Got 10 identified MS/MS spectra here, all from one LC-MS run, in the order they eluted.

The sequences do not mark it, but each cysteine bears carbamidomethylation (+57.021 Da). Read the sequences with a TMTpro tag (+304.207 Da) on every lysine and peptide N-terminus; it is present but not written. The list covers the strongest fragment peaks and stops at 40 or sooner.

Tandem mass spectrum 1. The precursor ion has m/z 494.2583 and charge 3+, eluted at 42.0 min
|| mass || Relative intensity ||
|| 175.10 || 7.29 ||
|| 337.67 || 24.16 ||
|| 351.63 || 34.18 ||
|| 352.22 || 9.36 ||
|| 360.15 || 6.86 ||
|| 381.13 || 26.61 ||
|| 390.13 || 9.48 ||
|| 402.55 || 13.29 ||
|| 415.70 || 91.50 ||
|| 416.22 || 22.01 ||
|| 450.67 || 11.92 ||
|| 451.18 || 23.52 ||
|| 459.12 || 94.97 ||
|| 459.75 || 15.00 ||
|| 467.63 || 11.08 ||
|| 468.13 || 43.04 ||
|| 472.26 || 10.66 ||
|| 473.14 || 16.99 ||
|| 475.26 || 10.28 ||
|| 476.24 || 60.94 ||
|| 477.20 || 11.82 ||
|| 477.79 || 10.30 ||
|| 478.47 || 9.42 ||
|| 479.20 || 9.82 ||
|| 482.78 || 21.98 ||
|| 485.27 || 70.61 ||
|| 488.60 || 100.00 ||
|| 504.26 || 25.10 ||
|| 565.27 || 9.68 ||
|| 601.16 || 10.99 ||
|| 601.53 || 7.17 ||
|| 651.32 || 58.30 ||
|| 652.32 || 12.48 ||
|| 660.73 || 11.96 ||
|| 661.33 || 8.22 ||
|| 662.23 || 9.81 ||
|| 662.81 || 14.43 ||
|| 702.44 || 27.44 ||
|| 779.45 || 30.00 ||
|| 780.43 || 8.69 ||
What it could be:
#1 YPHQFSGGQR - 99%
PTMs: only the fixed ones
Mass error: -0.9 ppm
Explained intensity: 51%
Bonds covered: 6 of 9
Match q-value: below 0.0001
Order not fixed by the main ion series: Y1-P2, S6-G7, G8-Q9
Ions assigned: {"175.10": "y1+", "351.63": "b3++", "360.15": "y3+", "390.13": "y7++", "415.70": "b4++", "459.12": "y8++", "488.60": "precursor-H2O+++", "504.26": "y5+", "565.27": "b2+", "651.32": "y6+", "652.32": "y6+ 13C", "702.44": "b3+", "779.45": "y7+", "780.43": "y7+ 13C"}

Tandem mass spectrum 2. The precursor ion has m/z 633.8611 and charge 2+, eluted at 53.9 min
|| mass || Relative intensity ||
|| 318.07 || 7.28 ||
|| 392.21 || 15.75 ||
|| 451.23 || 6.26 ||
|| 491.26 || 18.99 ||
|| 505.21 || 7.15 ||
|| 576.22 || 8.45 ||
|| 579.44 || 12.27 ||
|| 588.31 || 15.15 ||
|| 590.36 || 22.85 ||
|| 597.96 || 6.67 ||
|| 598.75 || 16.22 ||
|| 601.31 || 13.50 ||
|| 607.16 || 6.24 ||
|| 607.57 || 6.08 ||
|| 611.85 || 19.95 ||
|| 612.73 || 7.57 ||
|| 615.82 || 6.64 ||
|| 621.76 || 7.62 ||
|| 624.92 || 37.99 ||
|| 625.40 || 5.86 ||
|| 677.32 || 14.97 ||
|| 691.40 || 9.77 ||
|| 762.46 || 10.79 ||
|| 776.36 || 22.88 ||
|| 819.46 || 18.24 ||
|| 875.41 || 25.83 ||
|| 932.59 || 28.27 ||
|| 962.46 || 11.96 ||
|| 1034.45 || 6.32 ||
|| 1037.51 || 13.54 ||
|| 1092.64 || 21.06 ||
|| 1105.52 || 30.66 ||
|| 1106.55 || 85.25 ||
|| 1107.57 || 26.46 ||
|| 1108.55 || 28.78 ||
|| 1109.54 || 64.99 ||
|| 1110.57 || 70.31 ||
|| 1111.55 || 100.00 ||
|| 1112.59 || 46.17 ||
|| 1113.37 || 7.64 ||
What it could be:
#1 SVVTAGICR - 99%
PTMs: only the fixed ones
Mass error: -0.8 ppm
Explained intensity: 30%
Bonds covered: 8 of 8
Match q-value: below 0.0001
Order not fixed by the main ion series: none
Ions assigned: {"318.07": "y2-NH3+", "392.21": "b1+", "491.26": "b2+", "505.21": "y4+", "576.22": "y5+", "590.36": "b3+", "624.92": "precursor-H2O++", "677.32": "y6+", "691.40": "b4+", "762.46": "b5+", "776.36": "y7+", "819.46": "b6+", "875.41": "y8+", "932.59": "b7+", "1092.64": "b8+"}

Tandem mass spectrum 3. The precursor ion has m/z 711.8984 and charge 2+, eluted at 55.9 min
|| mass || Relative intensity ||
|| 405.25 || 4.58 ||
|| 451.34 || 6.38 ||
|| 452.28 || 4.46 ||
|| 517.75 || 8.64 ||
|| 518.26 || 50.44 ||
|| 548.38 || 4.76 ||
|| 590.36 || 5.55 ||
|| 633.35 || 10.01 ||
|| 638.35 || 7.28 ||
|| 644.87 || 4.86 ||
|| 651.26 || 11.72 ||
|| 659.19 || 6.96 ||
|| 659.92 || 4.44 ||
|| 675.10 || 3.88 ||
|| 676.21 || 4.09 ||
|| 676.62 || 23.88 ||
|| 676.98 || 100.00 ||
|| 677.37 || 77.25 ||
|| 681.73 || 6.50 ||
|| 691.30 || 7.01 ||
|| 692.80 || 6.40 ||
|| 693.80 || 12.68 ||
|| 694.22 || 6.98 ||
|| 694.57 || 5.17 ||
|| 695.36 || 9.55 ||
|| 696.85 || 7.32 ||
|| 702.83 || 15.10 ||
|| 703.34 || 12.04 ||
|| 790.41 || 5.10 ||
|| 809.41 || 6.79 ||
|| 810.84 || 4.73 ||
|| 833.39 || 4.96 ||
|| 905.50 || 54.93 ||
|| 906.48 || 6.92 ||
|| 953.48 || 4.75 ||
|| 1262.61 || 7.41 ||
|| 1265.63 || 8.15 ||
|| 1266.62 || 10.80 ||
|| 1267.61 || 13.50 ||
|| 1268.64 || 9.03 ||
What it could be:
#1 TLASLDAASGGR - 90%
PTMs: only the fixed ones
Mass error: +1.7 ppm
Explained intensity: 41%
Bonds covered: 4 of 11
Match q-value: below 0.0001
Order not fixed by the main ion series: T1-A3, A7-R12
Ions assigned: {"518.26": "y6+", "590.36": "b3+", "633.35": "y7+", "677.37": "b4+", "702.83": "precursor-H2O++", "790.41": "b5+", "833.39": "y9+", "905.50": "b6+", "906.48": "b6+ 13C"}

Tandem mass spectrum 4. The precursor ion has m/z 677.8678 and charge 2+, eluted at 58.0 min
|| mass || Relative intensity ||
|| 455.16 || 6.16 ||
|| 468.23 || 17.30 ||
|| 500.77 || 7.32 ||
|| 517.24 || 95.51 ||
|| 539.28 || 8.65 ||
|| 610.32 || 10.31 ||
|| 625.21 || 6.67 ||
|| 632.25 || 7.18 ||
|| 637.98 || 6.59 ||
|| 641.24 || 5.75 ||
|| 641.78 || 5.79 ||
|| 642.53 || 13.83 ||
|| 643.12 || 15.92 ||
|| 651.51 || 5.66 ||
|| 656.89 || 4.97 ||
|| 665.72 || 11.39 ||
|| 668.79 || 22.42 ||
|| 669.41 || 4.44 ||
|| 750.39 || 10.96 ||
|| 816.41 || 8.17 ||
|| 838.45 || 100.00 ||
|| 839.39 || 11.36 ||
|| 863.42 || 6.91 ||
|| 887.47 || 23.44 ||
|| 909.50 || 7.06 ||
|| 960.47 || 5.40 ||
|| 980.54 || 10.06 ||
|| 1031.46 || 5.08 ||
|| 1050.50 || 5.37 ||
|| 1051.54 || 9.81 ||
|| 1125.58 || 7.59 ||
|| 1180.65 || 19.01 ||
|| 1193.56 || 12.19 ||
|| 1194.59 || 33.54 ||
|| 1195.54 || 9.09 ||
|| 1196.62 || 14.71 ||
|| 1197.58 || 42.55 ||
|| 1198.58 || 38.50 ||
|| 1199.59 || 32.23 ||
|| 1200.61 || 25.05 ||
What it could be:
#1 YAALDAAAER - 99%
PTMs: only the fixed ones
Mass error: -0.2 ppm
Explained intensity: 50%
Bonds covered: 9 of 9
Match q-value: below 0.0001
Order not fixed by the main ion series: none
Ions assigned: {"468.23": "b1+", "517.24": "y5+", "539.28": "b2+", "610.32": "b3+", "632.25": "y6+", "668.79": "precursor-H2O++", "816.41": "y8+", "838.45": "b5+", "839.39": "b5+ 13C", "887.47": "y9+", "909.50": "b6+", "980.54": "b7+", "1051.54": "b8+", "1180.65": "b9+"}

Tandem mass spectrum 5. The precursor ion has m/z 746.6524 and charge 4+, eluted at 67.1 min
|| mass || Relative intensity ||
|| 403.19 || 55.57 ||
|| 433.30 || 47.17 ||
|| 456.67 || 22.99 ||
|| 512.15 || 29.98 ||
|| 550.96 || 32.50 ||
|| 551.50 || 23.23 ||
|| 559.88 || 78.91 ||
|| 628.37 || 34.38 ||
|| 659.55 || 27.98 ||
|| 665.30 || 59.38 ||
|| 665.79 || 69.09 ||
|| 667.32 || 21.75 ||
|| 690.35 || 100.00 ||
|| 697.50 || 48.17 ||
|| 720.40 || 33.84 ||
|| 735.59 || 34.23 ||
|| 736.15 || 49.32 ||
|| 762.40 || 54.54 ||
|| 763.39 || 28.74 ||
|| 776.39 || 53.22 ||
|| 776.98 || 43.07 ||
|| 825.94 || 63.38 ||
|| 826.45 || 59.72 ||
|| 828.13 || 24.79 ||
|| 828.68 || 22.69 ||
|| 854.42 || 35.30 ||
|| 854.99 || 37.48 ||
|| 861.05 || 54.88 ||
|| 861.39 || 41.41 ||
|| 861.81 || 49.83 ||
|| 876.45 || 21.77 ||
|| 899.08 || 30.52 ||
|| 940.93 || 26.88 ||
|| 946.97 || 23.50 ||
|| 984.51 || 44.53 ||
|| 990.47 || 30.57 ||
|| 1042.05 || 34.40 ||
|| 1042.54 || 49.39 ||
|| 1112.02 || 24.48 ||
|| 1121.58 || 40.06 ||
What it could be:
#1 GAKPTSGWSAVGGQTNNPYVLDR - 99%
PTMs: only the fixed ones
Mass error: -0.1 ppm
Explained intensity: 34%
Bonds covered: 11 of 22
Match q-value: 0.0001
Order not fixed by the main ion series: G1-A2, K3-W8, S9-A10, G13-Q14, Y19-V20, L21-R23
Ions assigned: {"403.19": "y3+", "433.30": "b2+", "665.30": "y5+", "667.32": "y12++", "697.50": "b8++", "762.40": "y6+", "763.39": "y6+ 13C", "776.39": "b10++", "825.94": "b11++", "854.42": "b12++", "876.45": "y7+", "946.97": "b14++", "990.47": "y8+", "1112.02": "b17++"}

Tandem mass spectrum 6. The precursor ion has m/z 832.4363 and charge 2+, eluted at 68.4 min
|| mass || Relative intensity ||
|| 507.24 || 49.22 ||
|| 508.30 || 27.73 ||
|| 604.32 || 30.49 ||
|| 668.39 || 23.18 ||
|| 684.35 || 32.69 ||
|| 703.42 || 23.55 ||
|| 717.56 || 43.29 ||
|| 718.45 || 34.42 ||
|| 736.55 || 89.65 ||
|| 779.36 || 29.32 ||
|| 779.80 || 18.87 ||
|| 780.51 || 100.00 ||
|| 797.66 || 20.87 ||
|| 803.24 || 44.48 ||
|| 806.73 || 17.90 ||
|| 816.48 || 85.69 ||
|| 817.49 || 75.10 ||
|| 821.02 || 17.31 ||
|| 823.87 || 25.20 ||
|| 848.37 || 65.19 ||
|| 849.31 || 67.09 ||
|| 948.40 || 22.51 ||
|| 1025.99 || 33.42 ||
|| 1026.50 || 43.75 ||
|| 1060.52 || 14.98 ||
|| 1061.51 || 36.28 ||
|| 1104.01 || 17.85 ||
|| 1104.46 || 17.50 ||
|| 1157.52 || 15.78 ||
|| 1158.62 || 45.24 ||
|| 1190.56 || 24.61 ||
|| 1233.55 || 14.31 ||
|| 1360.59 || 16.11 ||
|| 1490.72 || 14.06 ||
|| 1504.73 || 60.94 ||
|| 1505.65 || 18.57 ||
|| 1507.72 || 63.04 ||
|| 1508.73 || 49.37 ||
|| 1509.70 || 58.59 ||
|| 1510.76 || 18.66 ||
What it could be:
#1 GLELVPEDCTAR - 90%
PTMs: only the fixed ones
Mass error: +0.5 ppm
Explained intensity: 20%
Bonds covered: 4 of 11
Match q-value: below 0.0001
Order not fixed by the main ion series: G1-E3, P6-D8, C9-R12
Ions assigned: {"507.24": "y4+", "604.32": "b3+", "717.56": "b4+", "816.48": "b5+", "848.37": "y7+", "1060.52": "y9+", "1157.52": "b8+"}

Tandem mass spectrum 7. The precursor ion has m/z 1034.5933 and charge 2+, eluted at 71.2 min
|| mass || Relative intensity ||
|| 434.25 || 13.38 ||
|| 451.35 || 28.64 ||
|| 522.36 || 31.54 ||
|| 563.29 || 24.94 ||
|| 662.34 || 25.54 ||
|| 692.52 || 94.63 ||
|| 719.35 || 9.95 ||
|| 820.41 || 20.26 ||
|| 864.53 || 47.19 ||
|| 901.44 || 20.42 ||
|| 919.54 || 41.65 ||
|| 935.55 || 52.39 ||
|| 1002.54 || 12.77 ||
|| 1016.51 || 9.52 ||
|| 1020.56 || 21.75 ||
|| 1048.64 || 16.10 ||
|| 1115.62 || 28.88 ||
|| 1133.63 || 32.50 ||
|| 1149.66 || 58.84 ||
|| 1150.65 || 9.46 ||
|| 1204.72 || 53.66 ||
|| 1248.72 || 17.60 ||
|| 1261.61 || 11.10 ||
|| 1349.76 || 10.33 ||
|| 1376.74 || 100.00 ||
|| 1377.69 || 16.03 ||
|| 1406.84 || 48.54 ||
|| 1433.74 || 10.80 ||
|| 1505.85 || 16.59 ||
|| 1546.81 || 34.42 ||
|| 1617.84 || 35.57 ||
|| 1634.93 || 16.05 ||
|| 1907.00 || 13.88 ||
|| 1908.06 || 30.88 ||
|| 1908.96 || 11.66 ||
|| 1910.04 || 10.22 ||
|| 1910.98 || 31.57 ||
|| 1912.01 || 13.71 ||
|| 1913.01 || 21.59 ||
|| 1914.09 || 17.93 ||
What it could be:
#1 EEVGTVTLAGDGIAK - 99%
PTMs: only the fixed ones
Mass error: +0.6 ppm
Explained intensity: 86%
Bonds covered: 14 of 14
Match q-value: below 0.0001
Order not fixed by the main ion series: none
Ions assigned: {"434.25": "b1+", "451.35": "y1+", "522.36": "y2+", "563.29": "b2+", "662.34": "b3+", "692.52": "y4+", "719.35": "b4+", "820.41": "b5+", "864.53": "y6+", "901.44": "b6-H2O+", "919.54": "b6+", "935.55": "y7+", "1002.54": "b7-H2O+", "1020.56": "b7+", "1048.64": "y8+", "1115.62": "b8-H2O+", "1133.63": "b8+", "1149.66": "y9+", "1150.65": "y9+ 13C", "1204.72": "b9+", "1248.72": "y10+", "1261.61": "b10+", "1349.76": "y11+", "1376.74": "b11+", "1377.69": "b11+ 13C", "1406.84": "y12+", "1433.74": "b12+", "1505.85": "y13+", "1546.81": "b13+", "1617.84": "b14+", "1634.93": "y14+"}

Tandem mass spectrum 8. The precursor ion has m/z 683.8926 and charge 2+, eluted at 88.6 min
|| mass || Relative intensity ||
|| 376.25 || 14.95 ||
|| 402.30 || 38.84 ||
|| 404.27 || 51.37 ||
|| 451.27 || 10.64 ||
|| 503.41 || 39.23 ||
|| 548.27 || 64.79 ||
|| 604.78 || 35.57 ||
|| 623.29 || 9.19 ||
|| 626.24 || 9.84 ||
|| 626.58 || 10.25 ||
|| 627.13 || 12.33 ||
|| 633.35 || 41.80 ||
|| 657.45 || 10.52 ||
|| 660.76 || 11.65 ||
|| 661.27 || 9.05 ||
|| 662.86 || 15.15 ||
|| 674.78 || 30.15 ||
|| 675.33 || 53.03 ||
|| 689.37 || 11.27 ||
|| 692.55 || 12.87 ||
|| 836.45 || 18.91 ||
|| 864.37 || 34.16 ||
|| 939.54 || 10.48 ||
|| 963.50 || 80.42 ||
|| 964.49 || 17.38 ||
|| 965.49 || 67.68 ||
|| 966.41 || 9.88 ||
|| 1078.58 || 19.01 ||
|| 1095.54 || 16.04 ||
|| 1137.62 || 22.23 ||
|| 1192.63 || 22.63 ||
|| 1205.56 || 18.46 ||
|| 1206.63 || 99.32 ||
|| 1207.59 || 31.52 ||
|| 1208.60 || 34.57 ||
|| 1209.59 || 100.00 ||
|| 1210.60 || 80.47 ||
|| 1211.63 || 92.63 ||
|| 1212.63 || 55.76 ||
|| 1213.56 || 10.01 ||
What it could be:
#1 VVWFELNR - 99%
PTMs: only the fixed ones
Mass error: -1.7 ppm
Explained intensity: 37%
Bonds covered: 7 of 7
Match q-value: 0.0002
Order not fixed by the main ion series: none
Ions assigned: {"376.25": "a1+", "402.30": "y3+", "404.27": "b1+", "503.41": "b2+", "661.27": "y5-NH3+ or a3+", "675.33": "precursor-H2O++", "689.37": "b3+", "836.45": "b4+", "864.37": "y6+", "963.50": "y7+", "964.49": "y7+ 13C", "965.49": "b5+", "966.41": "b5+ 13C", "1078.58": "b6+", "1192.63": "b7+"}

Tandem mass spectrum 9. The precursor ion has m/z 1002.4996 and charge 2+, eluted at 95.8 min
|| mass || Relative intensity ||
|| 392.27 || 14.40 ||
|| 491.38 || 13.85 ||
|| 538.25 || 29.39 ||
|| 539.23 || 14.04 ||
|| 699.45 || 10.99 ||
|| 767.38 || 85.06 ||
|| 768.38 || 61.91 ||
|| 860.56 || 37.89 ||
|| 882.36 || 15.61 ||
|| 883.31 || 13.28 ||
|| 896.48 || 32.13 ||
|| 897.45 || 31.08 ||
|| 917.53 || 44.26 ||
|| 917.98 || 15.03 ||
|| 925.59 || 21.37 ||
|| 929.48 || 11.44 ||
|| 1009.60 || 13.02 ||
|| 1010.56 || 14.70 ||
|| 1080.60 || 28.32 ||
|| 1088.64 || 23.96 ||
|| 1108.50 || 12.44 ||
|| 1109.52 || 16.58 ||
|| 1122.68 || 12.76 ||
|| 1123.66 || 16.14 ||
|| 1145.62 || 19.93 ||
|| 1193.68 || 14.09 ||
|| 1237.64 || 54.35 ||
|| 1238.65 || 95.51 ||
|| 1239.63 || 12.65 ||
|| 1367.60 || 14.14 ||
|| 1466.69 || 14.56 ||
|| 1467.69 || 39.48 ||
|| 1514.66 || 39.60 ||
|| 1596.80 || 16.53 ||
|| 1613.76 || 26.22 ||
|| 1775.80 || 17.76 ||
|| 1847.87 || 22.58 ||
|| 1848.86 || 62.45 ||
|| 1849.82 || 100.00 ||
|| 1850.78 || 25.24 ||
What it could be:
#1 SVFEEILDNDESFR - 99%
PTMs: only the fixed ones
Mass error: +1.9 ppm
Explained intensity: 27%
Bonds covered: 6 of 13
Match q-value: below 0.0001
Order not fixed by the main ion series: F3-E5, D8-D10, E11-R14
Ions assigned: {"392.27": "b1+", "491.38": "b2+", "538.25": "y4+", "539.23": "y4+ 13C", "767.38": "y6+ or b4+", "882.36": "y7+", "896.48": "b5+", "1009.60": "b6+", "1108.50": "y9+", "1122.68": "b7+", "1237.64": "y10+ or b8+", "1466.69": "b10+"}

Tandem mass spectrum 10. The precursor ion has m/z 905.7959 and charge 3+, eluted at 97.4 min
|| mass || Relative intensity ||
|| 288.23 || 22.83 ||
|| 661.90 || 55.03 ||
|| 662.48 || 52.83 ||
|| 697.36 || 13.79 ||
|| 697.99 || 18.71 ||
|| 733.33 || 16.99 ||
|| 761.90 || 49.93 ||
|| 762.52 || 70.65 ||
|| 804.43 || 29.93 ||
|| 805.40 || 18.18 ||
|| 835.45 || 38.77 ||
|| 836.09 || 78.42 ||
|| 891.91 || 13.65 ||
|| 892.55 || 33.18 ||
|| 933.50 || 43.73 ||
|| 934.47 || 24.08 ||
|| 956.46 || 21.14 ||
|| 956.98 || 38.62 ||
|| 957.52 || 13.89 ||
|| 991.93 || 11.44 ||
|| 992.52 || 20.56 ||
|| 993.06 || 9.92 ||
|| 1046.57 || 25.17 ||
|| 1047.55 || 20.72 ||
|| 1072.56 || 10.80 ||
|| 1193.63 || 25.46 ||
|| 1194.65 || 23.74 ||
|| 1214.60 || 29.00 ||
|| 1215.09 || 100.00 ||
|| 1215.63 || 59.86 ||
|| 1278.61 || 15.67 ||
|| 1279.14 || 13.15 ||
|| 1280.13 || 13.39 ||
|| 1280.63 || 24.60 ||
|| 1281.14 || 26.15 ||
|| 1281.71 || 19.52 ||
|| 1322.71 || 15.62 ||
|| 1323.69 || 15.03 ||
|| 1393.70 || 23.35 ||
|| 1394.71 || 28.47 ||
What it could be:
#1 SRGPYAALSDAEFIEACVADLR - 90%
PTMs: only the fixed ones
Mass error: +0.0 ppm
Explained intensity: 52%
Bonds covered: 6 of 21
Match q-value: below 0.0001
Order not fixed by the main ion series: S1-E12, C17-D20, L21-R22
Ions assigned: {"288.23": "y2+", "661.90": "y11++ or b10++", "697.36": "y12++ or b11++", "733.33": "y6+", "761.90": "b12++", "804.43": "y7+", "805.40": "y7+ 13C", "835.45": "b13++", "891.91": "b14++", "933.50": "y8+", "934.47": "y8+ 13C", "956.98": "b15++", "991.93": "b16++", "1046.57": "y9+", "1047.55": "y9+ 13C", "1193.63": "y10+", "1194.65": "y10+ 13C", "1215.09": "b20++", "1322.71": "y11+ or b10+", "1393.70": "y12+ or b11+"}

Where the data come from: The sample originates from Streptomyces formicae. Experimental condition: material: whole-cell biomass; medium: SFM agar; time: 5 days growth. Digestion protease: trypsin. Instrument: Orbitrap Eclipse (fragmentation by CID). Fragments were measured at unit resolution, so match them within 0.5 m/z.